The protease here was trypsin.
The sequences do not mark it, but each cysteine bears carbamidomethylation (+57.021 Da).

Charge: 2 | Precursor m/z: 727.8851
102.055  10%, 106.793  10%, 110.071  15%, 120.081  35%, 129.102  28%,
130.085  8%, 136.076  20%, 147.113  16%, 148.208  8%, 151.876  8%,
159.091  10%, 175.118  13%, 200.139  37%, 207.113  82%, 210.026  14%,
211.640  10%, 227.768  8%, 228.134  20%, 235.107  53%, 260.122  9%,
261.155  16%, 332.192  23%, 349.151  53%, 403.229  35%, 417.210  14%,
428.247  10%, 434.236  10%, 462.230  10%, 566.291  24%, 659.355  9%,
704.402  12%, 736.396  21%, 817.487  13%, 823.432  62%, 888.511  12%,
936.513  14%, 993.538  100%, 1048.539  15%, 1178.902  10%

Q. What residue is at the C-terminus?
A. Lysine, i.e. K.

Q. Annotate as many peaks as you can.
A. y(10) at 993.538, a(2) at 207.113, y(8) at 823.432, b(3) at 349.151, b(2) at 235.107, NI-CO internal at 200.139, F immonium at 120.081, y(4) at 403.229, y(1)-H2O at 129.102, y(5) at 566.291, y(3) at 332.192, y(7) at 736.396, Y immonium at 136.076, NI internal at 228.134, y(2) at 261.155, y(1) at 147.113, y(9) at 936.513, b(4) at 462.230, a(4) at 434.236, y(1)-NH3 at 130.085

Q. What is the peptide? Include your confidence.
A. SFNIGLSGLYAANK
Estimated confidence: firm, 99%

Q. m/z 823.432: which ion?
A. At m/z 823.432: y(8), corresponding to the last 8 residues (SGLYAANK), charge 1+.

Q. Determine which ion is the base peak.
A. At m/z 993.538 the ion is y(10), which denotes the last 10 residues (GLSGLYAANK), charge 1+.

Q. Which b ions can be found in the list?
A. b2, b3 and b4.

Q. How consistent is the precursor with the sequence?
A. m/z calculated: 727.8855. Resulting error: -0.6 ppm.